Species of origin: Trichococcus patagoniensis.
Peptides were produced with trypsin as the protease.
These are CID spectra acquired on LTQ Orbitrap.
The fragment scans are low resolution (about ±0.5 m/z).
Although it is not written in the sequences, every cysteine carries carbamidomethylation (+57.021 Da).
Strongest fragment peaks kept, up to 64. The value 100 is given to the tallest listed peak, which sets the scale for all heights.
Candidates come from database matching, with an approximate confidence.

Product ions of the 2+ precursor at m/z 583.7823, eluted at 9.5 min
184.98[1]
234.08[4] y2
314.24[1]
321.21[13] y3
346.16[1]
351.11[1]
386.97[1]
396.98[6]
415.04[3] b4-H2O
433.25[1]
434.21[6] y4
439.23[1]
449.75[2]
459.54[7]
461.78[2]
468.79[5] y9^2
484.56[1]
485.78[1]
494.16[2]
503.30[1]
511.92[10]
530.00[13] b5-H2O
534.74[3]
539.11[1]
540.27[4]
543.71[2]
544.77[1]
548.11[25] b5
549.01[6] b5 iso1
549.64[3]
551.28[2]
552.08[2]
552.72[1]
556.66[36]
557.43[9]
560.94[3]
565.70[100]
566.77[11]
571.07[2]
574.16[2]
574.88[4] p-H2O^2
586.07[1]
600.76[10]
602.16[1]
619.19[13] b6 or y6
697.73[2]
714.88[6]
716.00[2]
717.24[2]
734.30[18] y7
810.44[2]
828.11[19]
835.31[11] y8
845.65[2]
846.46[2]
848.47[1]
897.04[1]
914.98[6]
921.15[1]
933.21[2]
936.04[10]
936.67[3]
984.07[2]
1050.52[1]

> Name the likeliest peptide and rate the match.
{"ETTTDANLSSK": "confident"}